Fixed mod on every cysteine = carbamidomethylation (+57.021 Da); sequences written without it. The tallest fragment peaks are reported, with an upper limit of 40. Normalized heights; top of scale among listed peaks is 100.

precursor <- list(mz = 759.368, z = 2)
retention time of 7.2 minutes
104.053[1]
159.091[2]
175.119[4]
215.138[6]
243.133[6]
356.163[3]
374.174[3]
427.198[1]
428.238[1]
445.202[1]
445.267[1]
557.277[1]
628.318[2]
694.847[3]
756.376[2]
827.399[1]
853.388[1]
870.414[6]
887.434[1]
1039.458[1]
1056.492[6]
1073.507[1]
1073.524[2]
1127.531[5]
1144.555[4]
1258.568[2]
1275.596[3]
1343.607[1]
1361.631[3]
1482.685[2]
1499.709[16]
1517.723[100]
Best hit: ELMAWNQAENRR
ID confidence: 99%
Modified residues: none; Elemental formula: C63H100N22O20S; Intensity explained: 86%; Backbone bonds with an ion: 7 of 11; Observed mass: 1516.721 Da
Ion assignments: 104.053 immonium M | 159.091 immonium W | 175.119 y(1) | 215.138 a(2) | 243.133 b(2) | 356.163 b(3)-H2O | 374.174 b(3) | 427.198 b(4)-H2O | 428.238 y(3)-NH3 | 445.267 y(3) | 557.277 y(4)-NH3 | 628.318 y(5)-NH3 | 694.847 y(11)++ | 756.376 y(6)-NH3 | 870.414 y(7)-NH3 | 887.434 y(7) | 1056.492 y(8)-NH3 | 1073.524 y(8) | 1127.531 y(9)-NH3 | 1144.555 y(9) | 1258.568 y(10)-NH3 | 1275.596 y(10) | 1343.607 b(11) | 1517.723 p

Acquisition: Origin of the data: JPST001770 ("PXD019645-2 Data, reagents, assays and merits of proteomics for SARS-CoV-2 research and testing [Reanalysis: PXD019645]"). Cleaved with trypsin. The instrument was Orbitrap Fusion Lumos.